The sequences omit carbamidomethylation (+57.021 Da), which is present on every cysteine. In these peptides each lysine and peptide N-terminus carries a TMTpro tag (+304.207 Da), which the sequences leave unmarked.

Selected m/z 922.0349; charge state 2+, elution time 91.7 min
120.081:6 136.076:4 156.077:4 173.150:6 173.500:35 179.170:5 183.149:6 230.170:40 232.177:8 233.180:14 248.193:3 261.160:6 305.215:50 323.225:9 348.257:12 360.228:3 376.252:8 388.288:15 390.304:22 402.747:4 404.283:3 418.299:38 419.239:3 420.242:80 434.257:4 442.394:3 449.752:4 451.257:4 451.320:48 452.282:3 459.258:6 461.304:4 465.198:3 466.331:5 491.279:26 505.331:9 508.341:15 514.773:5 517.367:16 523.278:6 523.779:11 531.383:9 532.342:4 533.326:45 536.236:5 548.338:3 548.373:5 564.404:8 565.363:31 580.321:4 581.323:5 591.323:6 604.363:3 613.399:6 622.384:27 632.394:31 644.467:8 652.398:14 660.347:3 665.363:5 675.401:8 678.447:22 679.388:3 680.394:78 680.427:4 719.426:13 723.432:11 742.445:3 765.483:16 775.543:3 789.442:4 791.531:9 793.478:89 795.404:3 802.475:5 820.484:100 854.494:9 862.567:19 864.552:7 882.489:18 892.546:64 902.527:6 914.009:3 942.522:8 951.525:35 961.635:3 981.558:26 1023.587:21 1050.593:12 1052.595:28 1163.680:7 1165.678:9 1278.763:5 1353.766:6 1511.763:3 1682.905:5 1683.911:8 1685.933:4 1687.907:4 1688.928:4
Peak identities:
mz,ion
451.320,y1 +K
508.341,y2 +G
565.363,y3 +G
622.384,y4 +G
723.432,y5 +T
820.484,y6 +P
951.525,y7 +M
1050.593,y8 +V
1163.680,y9 +L
420.242,b1 +D
533.326,b2 +I
680.394,b3 +F
793.478,b4 +L
892.546,b5 +V
1023.587,b6 +M
548.338,y3-NH3
802.475,y6-H2O
505.331,a2
652.398,a3
765.483,a4
864.552,a5
261.160,internal-IF
360.228,internal-FLV
120.081,immonium F
305.215,tag ion
Ranking:
  DIFLVMPTGGGK (99%)
Molecular formula: C72[13C]14H141N15[15N]4O22S | Matched intensity: 53% | Bonds covered: 11 of 11 | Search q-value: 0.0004 | Observed mass: 1842.055 Da | Order not shown by the fragments: none

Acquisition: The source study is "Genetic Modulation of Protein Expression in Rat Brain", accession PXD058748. Organism of origin: Rattus norvegicus. Conditions of this sample: material: whole brain. The digestion used trypsin. Run on Orbitrap Fusion, fragmented with HCD.